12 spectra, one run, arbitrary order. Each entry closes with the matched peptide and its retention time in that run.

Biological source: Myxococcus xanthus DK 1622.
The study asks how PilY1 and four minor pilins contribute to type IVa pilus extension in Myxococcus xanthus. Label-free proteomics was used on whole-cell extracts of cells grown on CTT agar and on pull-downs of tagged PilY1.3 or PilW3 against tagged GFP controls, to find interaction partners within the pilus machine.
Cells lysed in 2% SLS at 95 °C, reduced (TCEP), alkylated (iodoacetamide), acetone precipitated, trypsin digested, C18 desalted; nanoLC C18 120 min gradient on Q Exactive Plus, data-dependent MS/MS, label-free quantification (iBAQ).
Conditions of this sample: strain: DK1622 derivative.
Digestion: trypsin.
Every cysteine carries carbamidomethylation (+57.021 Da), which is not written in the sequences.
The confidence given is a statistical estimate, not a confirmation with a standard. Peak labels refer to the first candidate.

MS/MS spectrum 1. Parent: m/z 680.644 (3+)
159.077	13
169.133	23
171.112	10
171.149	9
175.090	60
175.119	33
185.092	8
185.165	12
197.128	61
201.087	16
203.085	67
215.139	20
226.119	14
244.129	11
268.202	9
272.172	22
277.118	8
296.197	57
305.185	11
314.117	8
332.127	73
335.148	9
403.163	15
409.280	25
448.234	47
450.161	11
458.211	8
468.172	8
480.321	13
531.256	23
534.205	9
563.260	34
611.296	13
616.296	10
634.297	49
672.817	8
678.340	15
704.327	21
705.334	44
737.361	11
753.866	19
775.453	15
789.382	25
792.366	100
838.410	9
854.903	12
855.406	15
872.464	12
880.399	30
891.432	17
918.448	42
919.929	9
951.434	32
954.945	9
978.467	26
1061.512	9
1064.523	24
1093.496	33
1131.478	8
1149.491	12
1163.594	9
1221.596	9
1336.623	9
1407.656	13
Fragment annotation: 175.119 (y1), 335.148 (y2), 448.234 (y3), 563.260 (y4), 634.297 (y5), 705.334 (y6), 792.366 (y7), 891.432 (y8), 978.467 (y9), 1093.496 (y10), 1221.596 (y11), 611.296 (y11^2+), 1336.623 (y12), 1407.656 (y13), 704.327 (y13^2+), 753.866 (y14^2+), 789.382 (y15^2+), 854.903 (y16^2+), 954.945 (y18^2+), 203.085 (b2), 332.127 (b3), 534.205 (b5), 1149.491 (b11), 314.117 (b3-18), 1131.478 (b11-18), 175.090 (a2), 159.077 (internal SA), 171.112 (internal AV), 201.087 (internal AE), 244.129 (internal DK), 403.163 (internal AEMA), 855.406 (y16^2+ M+1)
Peptide: MAEMAVADKDSVSAADLCR
Estimated probability: 99%
tR = 46.2 min

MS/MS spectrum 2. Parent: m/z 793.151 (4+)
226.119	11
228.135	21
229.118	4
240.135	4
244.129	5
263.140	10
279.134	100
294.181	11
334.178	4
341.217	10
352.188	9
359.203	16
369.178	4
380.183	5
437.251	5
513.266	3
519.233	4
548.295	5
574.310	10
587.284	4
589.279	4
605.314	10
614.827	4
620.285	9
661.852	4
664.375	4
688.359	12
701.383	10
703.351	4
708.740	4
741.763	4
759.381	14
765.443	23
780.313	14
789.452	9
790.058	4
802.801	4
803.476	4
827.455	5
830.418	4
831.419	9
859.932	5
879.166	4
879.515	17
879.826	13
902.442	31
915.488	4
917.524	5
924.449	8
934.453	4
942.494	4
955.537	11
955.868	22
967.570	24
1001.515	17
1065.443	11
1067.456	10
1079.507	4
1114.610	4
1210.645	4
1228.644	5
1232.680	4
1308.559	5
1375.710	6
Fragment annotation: 437.251 (y3), 574.310 (y4), 703.351 (y5), 831.419 (y6), 902.442 (y7), 1001.515 (y8), 1114.610 (y9), 1228.644 (y10), 614.827 (y10^2+), 1375.710 (y11), 688.359 (y11^2+), 859.932 (y14^2+), 924.449 (y15^2+), 244.129 (b2), 664.375 (b6), 548.295 (b11^2+), 605.314 (b12^2+), 661.852 (b13^2+), 1210.645 (y10-18), 226.119 (b2-18)
Peptide: DKVHAITTTGANLEEDVFNLVAQEHYVR
Estimated probability: 99%
tR = 98.1 min

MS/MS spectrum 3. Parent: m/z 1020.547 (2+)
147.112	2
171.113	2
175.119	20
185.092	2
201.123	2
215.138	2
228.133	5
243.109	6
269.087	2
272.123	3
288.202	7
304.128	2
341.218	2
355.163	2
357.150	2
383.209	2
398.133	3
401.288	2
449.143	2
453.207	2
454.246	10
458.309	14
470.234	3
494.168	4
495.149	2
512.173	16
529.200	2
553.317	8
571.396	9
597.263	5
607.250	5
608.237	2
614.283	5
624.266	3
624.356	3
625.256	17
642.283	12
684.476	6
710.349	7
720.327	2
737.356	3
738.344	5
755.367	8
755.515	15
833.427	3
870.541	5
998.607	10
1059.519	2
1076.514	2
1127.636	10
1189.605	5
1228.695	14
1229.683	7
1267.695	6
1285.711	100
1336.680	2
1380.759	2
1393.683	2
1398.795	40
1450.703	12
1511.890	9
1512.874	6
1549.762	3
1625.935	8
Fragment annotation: 175.119 (y1), 288.202 (y2), 401.288 (y3), 458.309 (y4), 571.396 (y5), 684.476 (y6), 755.515 (y7), 870.541 (y8), 998.607 (y9), 1127.636 (y10), 1228.695 (y11), 1285.711 (y12), 1398.795 (y13), 1511.890 (y14), 1625.935 (y15), 529.200 (b6), 642.283 (b7), 755.367 (b8), 1267.695 (y12-18), 269.087 (b4-18), 398.133 (b5-17), 512.173 (b6-17), 624.266 (b7-18), 625.256 (b7-17), 737.356 (b8-18), 738.344 (b8-17), 171.113 (internal IG), 228.133 (internal NL), 243.109 (internal QN), 341.218 (internal NLI), 357.150 (internal GGQN)
Peptide: GDGGQNLIGTEQDALLGLIR
Estimated probability: 90%
tR = 101.9 min

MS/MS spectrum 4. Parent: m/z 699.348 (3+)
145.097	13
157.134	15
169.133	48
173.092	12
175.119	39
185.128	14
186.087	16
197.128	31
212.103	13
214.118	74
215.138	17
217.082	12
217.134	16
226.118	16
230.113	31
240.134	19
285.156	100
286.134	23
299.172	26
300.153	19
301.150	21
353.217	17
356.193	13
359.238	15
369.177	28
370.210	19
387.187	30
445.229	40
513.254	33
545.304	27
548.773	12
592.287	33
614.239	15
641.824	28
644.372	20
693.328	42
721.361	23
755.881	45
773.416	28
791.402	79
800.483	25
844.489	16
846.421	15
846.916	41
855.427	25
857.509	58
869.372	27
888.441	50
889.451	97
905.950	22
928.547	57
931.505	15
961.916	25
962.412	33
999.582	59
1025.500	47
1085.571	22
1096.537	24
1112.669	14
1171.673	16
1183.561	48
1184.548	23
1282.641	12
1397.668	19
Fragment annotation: 175.119 (y1), 359.238 (y3), 545.304 (y5), 644.372 (y6), 773.416 (y7), 888.441 (y8), 1025.500 (y9), 513.254 (y9^2+), 1096.537 (y10), 548.773 (y10^2+), 1183.561 (y11), 592.287 (y11^2+), 1282.641 (y12), 641.824 (y12^2+), 1397.668 (y13), 755.881 (y14^2+), 791.402 (y15^2+), 855.427 (y16^2+), 905.950 (y17^2+), 387.187 (b4), 846.421 (y16-18^2+), 846.916 (y16-17^2+), 369.177 (b4-18), 300.153 (internal AID), 301.150 (internal TQA)
Peptide: GDLTQAIDVSAHDEVGELAR
Estimated probability: 99%
Likely also present: VNALAAGPLSTIAAK, charge 2, m/z 698.91; its peaks: 214.118 (b2), 285.156 (b3), 800.483 (y8), 857.509 (y9), 928.547 (y10), 999.582 (y11), 1112.669 (y12)
tR = 67.1 min

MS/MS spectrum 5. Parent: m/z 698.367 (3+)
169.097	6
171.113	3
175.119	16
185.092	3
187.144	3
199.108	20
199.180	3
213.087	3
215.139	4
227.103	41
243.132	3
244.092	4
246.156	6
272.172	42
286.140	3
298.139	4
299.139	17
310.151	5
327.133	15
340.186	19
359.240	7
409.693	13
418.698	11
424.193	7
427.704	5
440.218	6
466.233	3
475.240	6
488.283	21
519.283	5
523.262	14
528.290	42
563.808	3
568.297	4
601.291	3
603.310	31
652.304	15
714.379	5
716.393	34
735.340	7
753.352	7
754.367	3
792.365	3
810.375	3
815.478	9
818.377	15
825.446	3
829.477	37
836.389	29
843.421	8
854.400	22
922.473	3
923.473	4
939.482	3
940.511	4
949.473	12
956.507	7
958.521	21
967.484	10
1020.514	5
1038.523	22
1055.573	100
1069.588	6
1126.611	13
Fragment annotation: 175.119 (y1), 246.156 (y2), 359.240 (y3), 488.283 (y4), 603.310 (y5), 716.393 (y6), 829.477 (y7), 958.521 (y8), 1055.573 (y9), 528.290 (y9^2+), 1126.611 (y10), 563.808 (y10^2+), 310.151 (b3), 424.193 (b4), 523.262 (b5), 652.304 (b6), 753.352 (b7), 854.400 (b8), 427.704 (b8^2+), 967.484 (b9), 1038.523 (b10), 940.511 (y8-18), 519.283 (y9-18^2+), 735.340 (b7-18), 836.389 (b8-18), 418.698 (b8-18^2+), 949.473 (b9-18), 475.240 (b9-18^2+), 1020.514 (b10-18), 169.097 (internal AP), 187.144 (internal TL-28), 199.108 (internal PE-28), 215.139 (internal TL), 227.103 (internal PE), 243.132 (internal EL), 298.139 (internal APE), 340.186 (internal PEL), 568.297 (internal PELLD)
Peptide: TAHNVETTLAPELLDELAR
Estimated probability: 99%
Likely also present: YYLLELVDDPR, charge 2, m/z 698.36; its peaks: 272.172 (y2), 327.133 (b2), 440.218 (b3), 601.291 (y5), 714.379 (y6), 843.421 (y7), 956.507 (y8), 1069.588 (y9)
tR = 86.8 min

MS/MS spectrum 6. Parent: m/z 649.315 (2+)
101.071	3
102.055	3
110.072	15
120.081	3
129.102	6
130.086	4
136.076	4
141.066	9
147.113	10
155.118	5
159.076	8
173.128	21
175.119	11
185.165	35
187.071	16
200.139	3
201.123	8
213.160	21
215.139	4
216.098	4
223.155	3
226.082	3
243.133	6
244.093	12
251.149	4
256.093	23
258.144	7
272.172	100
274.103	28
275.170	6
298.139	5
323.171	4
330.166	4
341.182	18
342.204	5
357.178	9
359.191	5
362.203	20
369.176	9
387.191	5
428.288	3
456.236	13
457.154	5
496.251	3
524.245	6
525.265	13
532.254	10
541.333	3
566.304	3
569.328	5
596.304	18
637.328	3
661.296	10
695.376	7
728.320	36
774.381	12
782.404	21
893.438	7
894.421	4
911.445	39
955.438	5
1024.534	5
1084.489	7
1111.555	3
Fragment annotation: 175.119 (y1), 532.254 (y4), 661.296 (y5), 774.381 (y6), 911.445 (y7), 1024.534 (y8), 159.076 (b2), 274.103 (b3), 387.191 (b4), 524.245 (b5), 637.328 (b6), 893.438 (y7-18), 894.421 (y7-17), 141.066 (b2-18), 256.093 (b3-18), 369.176 (b4-18), 359.191 (a4), 496.251 (a5), 102.055 (E immonium), 110.072 (H immonium)
Peptide: ASDIHIEPMER
Estimated probability: 99%
Likely also present: VIENIPEDDPR, charge 2, m/z 648.82; its peaks: 213.160 (b2), 272.172 (y2), 342.204 (b3), 569.328 (b5), 728.320 (y6), 1084.489 (y9)
tR = 32.3 min

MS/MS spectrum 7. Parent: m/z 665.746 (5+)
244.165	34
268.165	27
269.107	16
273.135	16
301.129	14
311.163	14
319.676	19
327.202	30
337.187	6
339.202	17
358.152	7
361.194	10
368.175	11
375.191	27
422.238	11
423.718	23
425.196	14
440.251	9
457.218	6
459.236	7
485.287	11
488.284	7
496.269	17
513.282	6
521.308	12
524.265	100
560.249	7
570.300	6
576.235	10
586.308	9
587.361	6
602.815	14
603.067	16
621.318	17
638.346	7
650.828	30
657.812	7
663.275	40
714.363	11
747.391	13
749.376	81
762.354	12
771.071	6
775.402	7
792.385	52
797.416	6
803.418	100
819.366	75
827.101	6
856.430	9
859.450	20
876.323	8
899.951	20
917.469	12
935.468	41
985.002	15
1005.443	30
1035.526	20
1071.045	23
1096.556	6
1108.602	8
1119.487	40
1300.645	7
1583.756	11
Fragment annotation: 586.308 (y12^2+), 1300.645 (y13), 650.828 (y13^2+), 1583.756 (y16), 792.385 (y16^2+), 856.430 (y17^2+), 899.951 (y18^2+), 935.468 (y19^2+), 985.002 (y20^2+), 1035.526 (y21^2+), 1071.045 (y22^2+), 714.363 (y22^3+), 747.391 (y23^3+), 771.071 (y24^3+), 803.418 (y25^3+), 827.101 (y26^3+), 859.450 (y27^3+), 269.107 (b2), 368.175 (b3), 425.196 (b4), 524.265 (b5), 621.318 (b6), 311.163 (b6^2+), 749.376 (b7), 375.191 (b7^2+), 423.718 (b8^2+), 917.469 (b9), 459.236 (b9^2+), 496.269 (a5), 268.165 (internal PAV), 337.187 (internal PAPA), 339.202 (internal APAV), 422.238 (internal VPQP), 440.251 (internal PAVAT)
Peptide: MHVGVPQPAPAVATVASKPADEPSRPAATGSEAK
Estimated probability: 99%
Likely also present: LVNWGVSGCDPK, charge 2, m/z 666.32; its peaks: 244.165 (y2), 327.202 (b3), 513.282 (b4), 570.300 (b5), 663.275 (y6), 819.366 (y8), 1005.443 (y9), 1119.487 (y10)
tR = 43.7 min

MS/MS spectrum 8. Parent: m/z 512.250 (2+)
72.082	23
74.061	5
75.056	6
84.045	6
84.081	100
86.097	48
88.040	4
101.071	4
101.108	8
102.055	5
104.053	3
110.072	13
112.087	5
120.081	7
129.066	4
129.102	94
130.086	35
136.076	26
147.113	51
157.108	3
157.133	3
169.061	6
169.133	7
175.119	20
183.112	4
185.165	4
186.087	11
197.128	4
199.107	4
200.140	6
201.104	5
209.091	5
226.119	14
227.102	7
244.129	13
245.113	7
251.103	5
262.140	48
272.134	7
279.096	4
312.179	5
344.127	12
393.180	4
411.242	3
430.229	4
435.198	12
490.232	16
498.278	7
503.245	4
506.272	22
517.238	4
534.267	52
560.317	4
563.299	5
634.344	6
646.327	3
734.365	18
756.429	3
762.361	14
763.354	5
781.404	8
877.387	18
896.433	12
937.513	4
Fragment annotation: 147.113 (y1), 262.140 (y2), 393.180 (y3), 490.232 (y4), 272.134 (b2), 435.198 (b3), 534.267 (b4), 762.361 (b6), 877.387 (b7), 129.102 (y1-18), 130.086 (y1-17), 244.129 (y2-18), 245.113 (y2-17), 517.238 (b4-17), 506.272 (a4), 734.365 (a6), 503.245 (prec-18^2+), 169.133 (internal VP-28), 197.128 (internal VP), 251.103 (internal DY-28), 279.096 (internal DY), 344.127 (internal PMD), 72.082 (V immonium), 84.081 (K-17 immonium), 88.040 (D immonium), 101.108 (K immonium), 104.053 (M immonium), 112.087 (R-17 immonium), 136.076 (Y immonium)
Peptide: RDYVPMDK
Estimated probability: 99%
tR = 19.1 min

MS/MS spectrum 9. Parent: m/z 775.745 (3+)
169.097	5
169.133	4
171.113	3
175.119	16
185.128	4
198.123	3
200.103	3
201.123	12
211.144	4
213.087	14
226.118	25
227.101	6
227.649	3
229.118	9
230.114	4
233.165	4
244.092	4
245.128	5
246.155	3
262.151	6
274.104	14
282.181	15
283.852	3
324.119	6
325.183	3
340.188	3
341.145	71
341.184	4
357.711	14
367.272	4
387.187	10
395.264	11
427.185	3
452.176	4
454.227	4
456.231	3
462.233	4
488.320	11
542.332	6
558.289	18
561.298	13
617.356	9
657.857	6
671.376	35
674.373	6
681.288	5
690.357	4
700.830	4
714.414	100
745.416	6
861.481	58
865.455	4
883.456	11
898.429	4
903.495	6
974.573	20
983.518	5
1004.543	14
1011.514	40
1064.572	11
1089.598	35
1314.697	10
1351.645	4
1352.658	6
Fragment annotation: 175.119 (y1), 262.151 (y2), 488.320 (y4), 617.356 (y5), 714.414 (y6), 357.711 (y6^2+), 861.481 (y7), 974.573 (y8), 1089.598 (y9), 1314.697 (y11), 657.857 (y11^2+), 211.144 (b2), 282.181 (b3), 395.264 (b4), 542.332 (b5), 671.376 (b6), 883.456 (b8), 1011.514 (b9), 1351.645 (b12), 245.128 (y2-17), 367.272 (a4), 983.518 (a9), 169.097 (internal PA), 185.128 (internal AL), 198.123 (internal QP-28), 201.123 (internal LS), 213.087 (internal PD), 226.118 (internal QP), 227.101 (internal EP), 229.118 (internal DI), 244.092 (internal DQ), 340.188 (internal PEL), 341.145 (internal PDQ), 454.227 (internal PQDI), 558.289 (internal PALFE), 681.288 (internal PDQPQD), 1352.658 (b12 M+1)
Peptide: LPALFEPDQPQDIFPELLSR
Estimated probability: 99%
tR = 116.7 min

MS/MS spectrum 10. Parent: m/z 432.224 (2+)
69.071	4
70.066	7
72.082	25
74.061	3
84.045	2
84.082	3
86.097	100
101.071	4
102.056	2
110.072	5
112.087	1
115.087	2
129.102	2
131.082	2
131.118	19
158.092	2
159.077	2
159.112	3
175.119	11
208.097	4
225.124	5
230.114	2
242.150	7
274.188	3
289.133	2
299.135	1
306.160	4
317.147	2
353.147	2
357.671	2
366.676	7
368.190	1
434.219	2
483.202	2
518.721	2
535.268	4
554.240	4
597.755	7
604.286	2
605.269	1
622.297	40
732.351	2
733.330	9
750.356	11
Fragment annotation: 175.119 (y1), 306.160 (y2), 434.219 (y3), 535.268 (y4), 622.297 (y5), 750.356 (y6), 242.150 (b2), 158.092 (y1-17), 289.133 (y2-17), 604.286 (y5-18), 605.269 (y5-17), 732.351 (y6-18), 733.330 (y6-17), 366.676 (y6-18^2+), 225.124 (b2-17), 230.114 (internal TQ), 299.135 (internal QST-18), 317.147 (internal QST), 74.061 (T immonium), 84.045 (Q-17 immonium), 86.097 (L/I immonium), 101.071 (Q immonium), 112.087 (R-17 immonium)
Peptide: IQSTQMR
Estimated probability: 99%
tR = 8.8 min

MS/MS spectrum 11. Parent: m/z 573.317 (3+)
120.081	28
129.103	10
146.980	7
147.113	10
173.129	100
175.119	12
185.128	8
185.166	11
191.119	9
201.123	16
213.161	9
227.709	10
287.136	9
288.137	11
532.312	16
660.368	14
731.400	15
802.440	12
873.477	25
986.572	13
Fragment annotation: 147.113 (y1), 532.312 (y5), 660.368 (y6), 731.400 (y7), 802.440 (y8), 873.477 (y9), 986.572 (y10), 201.123 (b2), 129.103 (y1-18), 173.129 (a2), 185.128 (internal LA), 185.166 (internal VL-28), 213.161 (internal VL), 287.136 (internal QGT), 288.137 (internal MGV)
Peptide: SIMGVLMLAAAQGTQVK
Estimated probability: 99%
tR = 107.9 min

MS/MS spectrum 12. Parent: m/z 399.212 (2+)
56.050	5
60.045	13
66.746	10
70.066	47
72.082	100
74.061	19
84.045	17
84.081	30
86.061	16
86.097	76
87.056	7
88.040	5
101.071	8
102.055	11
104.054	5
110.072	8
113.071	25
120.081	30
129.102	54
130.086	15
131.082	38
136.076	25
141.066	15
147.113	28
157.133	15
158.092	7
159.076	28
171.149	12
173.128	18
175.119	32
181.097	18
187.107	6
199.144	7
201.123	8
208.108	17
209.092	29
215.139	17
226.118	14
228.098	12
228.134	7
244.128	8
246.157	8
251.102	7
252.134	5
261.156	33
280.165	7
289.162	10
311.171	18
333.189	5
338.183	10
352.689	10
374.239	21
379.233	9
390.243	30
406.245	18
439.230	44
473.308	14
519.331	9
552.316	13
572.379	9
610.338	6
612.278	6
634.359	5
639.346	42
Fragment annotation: 175.119 (y1), 338.183 (y2), 439.230 (y3), 552.316 (y4), 639.346 (y5), 159.076 (b2), 158.092 (y1-17), 311.171 (y5-18^2+), 141.066 (b2-18), 228.098 (b3-18), 131.082 (a2), 60.045 (S immonium), 74.061 (T immonium), 86.097 (L/I immonium), 136.076 (Y immonium)
Peptide: GTSLTYR
Estimated probability: 99%
tR = 16.6 min